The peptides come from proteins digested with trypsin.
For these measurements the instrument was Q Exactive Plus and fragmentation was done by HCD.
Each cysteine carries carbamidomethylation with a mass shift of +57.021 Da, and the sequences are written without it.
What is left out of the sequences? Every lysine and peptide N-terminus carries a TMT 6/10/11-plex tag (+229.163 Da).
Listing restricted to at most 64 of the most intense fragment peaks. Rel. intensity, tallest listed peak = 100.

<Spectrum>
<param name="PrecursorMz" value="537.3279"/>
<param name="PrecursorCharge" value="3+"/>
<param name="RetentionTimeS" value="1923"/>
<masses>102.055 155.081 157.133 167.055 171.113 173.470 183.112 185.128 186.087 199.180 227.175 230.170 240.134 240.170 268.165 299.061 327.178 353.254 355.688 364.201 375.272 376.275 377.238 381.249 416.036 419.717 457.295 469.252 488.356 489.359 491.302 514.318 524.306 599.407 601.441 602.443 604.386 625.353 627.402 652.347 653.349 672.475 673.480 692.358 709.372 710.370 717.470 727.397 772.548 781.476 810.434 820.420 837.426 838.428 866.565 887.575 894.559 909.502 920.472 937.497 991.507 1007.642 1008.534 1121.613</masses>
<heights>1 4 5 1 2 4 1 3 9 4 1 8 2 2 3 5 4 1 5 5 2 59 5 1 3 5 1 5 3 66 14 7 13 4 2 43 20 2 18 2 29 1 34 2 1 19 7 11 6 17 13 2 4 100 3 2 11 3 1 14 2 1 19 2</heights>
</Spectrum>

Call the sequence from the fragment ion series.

The uncharged mass of the precursor at m/z 537.3279 (3+) is 1608.962 Da.

From a start of water plus a proton (19.018), the y ions read from the C-terminal end:
y1 376.275: +357.257 = K(+229.16)
y2 489.359: +113.084 = L/I
y3 602.443: +113.084 = L/I
y4 673.480: +71.037 = A
y5 772.548: +99.068 = V
Interval from the last y ion to the full peptide (MH+): 837.42 = residues not identified by this step

Start at 1.007 (a proton) and follow the b series from the N-terminus:
b1 377.238: +376.231 = F with the terminal +229.16
b2 524.306: +147.068 = F
b3 653.349: +129.043 = E
b4 710.370: +57.021 = G
b5 838.428: +128.058 = Q
b6 937.497: +99.069 = V
b7 1008.534: +71.037 = A
b8 1121.613: +113.079 = L/I
Spacing between the final b ion and MH+ minus water: 470.35 = a gap, perhaps K(+229.16) + L/I

Matched peptide: FFEGQVALLK. Calculated mass: 1608.965 Da. The ladders do not distinguish L from I.

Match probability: 0.99
Fragment matches:
* 102.055 = E immonium
* 157.133 = int. AL-CO
* 171.113 = int. VA
* 185.128 = int. AL
* 186.087 = int. GQ
* 199.180 = int. LL-CO
* 227.175 = int. LL
* 230.170 = tag ion
* 376.275 = y1
* 377.238 = b1
* 489.359 = y2
* 524.306 = b2
* 602.443 = y3
* 625.353 = a3
* 653.349 = b3
* 673.480 = y4
* 692.358 = b4-H2O
* 710.370 = b4
* 772.548 = y5
* 810.434 = a5
* 820.420 = b5-H2O
* 838.428 = b5
* 909.502 = a6
* 920.472 = b6-NH3
* 937.497 = b6
* 991.507 = b7-NH3
* 1008.534 = b7
* 1121.613 = b8